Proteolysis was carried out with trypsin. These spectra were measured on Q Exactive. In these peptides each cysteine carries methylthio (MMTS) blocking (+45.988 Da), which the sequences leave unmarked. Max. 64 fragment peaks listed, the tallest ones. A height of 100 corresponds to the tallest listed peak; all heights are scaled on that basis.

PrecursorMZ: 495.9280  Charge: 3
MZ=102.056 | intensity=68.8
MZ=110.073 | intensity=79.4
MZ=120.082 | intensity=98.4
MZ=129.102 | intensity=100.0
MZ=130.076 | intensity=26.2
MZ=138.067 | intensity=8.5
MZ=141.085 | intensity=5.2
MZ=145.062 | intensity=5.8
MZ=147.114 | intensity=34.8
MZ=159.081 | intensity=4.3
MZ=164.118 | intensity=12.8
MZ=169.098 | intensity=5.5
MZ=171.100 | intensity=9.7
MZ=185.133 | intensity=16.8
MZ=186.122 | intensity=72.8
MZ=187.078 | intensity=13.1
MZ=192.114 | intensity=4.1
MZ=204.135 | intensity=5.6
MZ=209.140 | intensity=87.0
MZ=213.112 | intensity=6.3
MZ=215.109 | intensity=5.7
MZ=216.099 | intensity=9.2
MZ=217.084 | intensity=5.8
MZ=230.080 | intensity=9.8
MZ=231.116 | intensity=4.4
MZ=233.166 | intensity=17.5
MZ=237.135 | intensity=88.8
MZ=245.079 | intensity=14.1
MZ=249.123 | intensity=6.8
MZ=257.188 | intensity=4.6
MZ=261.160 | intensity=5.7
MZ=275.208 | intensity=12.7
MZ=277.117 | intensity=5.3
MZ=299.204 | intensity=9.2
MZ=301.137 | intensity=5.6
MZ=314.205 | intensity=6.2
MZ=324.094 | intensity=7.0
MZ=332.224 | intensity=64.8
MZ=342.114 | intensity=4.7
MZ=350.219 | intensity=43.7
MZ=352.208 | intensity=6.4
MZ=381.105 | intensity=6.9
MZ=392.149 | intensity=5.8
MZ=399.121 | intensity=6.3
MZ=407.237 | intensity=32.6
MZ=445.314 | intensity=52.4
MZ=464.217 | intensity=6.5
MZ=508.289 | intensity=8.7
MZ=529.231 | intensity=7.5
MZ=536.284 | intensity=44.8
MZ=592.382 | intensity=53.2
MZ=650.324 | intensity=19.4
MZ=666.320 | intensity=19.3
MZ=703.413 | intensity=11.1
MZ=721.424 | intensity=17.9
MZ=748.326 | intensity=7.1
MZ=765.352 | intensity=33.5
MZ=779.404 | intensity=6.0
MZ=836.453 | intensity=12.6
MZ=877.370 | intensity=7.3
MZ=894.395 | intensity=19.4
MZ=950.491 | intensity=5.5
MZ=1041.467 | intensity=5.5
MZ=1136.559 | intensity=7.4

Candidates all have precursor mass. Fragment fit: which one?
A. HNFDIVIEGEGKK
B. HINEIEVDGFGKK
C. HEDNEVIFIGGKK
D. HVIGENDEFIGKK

Final answer: D, HVIGENDEFIGKK. The b and y ion matches total 3 for A, 3 for B, 3 for C and 16 for D.

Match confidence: 0.99
Marked peaks:
129.102	y1-H2O
120.082	immonium F
237.135	b2
209.140	a2
110.073	immonium H
186.122	int. GK
102.056	immonium E
592.382	y5
445.314	y4
536.284	b5
350.219	b3
147.114	y1
765.352	b7
407.237	b4
894.395	b8
650.324	b6
721.424	y6
233.166	int. FI-CO
275.208	y2
836.453	y7
703.413	y6-H2O
508.289	a5
1136.559	y10
877.370	b8-NH3
748.326	b7-NH3
249.123	int. EF-CO
352.208	y6-H2O(2+)
261.160	int. FI
1041.467	b9
950.491	y8
277.117	int. EF